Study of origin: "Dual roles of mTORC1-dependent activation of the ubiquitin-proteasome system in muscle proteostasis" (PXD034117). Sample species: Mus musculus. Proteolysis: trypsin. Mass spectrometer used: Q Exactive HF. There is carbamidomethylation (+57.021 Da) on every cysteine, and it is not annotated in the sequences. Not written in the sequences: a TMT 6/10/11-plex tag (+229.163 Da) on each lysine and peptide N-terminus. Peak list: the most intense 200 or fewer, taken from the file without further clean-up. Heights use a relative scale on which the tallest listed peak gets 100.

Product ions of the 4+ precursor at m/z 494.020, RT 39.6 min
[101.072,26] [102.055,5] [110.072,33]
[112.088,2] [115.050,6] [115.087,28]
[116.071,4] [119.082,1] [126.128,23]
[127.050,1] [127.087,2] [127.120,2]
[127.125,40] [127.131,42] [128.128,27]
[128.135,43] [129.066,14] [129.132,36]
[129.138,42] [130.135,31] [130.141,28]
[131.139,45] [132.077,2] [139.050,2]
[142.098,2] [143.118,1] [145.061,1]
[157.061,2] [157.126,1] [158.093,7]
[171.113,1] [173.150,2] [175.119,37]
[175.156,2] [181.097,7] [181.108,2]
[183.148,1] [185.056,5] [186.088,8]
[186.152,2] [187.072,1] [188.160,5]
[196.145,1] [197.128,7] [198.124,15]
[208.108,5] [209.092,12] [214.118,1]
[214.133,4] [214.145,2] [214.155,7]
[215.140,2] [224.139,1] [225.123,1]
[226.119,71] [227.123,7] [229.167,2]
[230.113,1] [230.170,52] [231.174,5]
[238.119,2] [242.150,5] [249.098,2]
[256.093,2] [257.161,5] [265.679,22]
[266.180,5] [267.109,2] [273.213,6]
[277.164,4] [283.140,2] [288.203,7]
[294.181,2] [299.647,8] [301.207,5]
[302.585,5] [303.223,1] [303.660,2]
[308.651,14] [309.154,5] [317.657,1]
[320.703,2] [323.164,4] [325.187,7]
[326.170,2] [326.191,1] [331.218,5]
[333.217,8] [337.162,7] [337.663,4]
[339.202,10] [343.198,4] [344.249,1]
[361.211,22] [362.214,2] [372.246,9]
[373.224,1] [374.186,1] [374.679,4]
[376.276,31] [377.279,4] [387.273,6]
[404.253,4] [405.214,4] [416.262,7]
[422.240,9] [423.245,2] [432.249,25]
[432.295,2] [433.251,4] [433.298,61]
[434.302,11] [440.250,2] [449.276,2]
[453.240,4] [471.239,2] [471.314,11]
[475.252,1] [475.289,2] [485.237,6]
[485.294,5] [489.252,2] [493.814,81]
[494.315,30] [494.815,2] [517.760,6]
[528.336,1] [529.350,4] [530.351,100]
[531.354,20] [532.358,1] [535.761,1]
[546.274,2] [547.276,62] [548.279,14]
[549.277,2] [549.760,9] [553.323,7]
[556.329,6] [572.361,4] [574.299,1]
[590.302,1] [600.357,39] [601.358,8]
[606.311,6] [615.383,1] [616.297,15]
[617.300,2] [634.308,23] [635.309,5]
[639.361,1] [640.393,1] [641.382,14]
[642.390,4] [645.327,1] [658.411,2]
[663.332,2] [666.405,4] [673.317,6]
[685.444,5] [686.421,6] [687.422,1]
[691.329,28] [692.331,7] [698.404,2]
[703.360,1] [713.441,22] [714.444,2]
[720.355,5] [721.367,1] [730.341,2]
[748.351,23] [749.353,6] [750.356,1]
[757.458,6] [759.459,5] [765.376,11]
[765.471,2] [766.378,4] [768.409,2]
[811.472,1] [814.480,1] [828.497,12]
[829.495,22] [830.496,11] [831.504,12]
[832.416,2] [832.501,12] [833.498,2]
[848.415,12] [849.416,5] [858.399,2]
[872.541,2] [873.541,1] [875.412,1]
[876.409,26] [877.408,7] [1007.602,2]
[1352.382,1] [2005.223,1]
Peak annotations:
376.276: y(1)+ +K
433.298: y(2)+ +G
530.351: y(3)+ +P
265.679: y(3)++
658.411: y(4)+ +Q
759.459: y(5)+ +T
872.541: y(6)+ +L
361.211: b(1)+ +M
432.249: b(2)+ +A
547.276: b(3)+ +D
634.308: b(4)+ +S
691.329: b(5)+ +G
748.351: b(6)+ +G
876.409: b(7)+ +Q
641.382: y(4)-NH3+
616.297: b(4)-H2O+
673.317: b(5)-H2O+
730.341: b(6)-H2O+
858.399: b(7)-H2O+
333.217: a(1)+
404.253: a(2)+
606.311: a(4)+
663.332: a(5)+
720.355: a(6)+
848.415: a(7)+
283.140: int. GQP
325.187: int. QLT-H2O
339.202: int. PQL
343.198: int. QLT
440.250: int. PQLT
101.072: imm(Q)
230.170: intact tag
126.128: reporter ion
127.120: reporter ion
127.125: reporter ion
127.131: reporter ion
128.128: reporter ion
128.135: reporter ion
129.132: reporter ion
129.138: reporter ion
130.135: reporter ion
130.141: reporter ion
131.139: reporter ion
231.174: intact tag M+1
266.180: y(3)++ M+1
326.191: int. QLT-H2O M+1
362.214: b(1)+ M+1
377.279: y(1)+ M+1
433.251: b(2)+ M+1
434.302: y(2)+ M+1
531.354: y(3)+ M+1
532.358: y(3)+ M+2
548.279: b(3)+ M+1
617.300: b(4)-H2O+ M+1
635.309: b(4)+ M+1
642.390: y(4)-NH3+ M+1
692.331: b(5)+ M+1
749.353: b(6)+ M+1
750.356: b(6)+ M+2
849.416: a(7)+ M+1
873.541: y(6)+ M+1
877.408: b(7)+ M+1
Proposed sequence: MADSGGQPQLTQPGK - 99%
Modified residues: only the fixed ones
Chemical formula: C78[13C]8H143N21[15N]2O27S
Share of listed intensity explained: 55%
Backbone bonds with an ion: 13 of 14
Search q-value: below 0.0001
Observed mass: 1972.051 Da
Likely interfering peptide: TPGAM[Oxidation]EHELVLHQLR (4+), giving y(1)+ 175.119, y(2)+ 288.203, y(3)+ 416.262, b(3)+ 485.294, y(4)+ 553.323, b(4)+ 556.329, y(5)+ 666.405, y(6)+ 765.471, y(8)+ 1007.602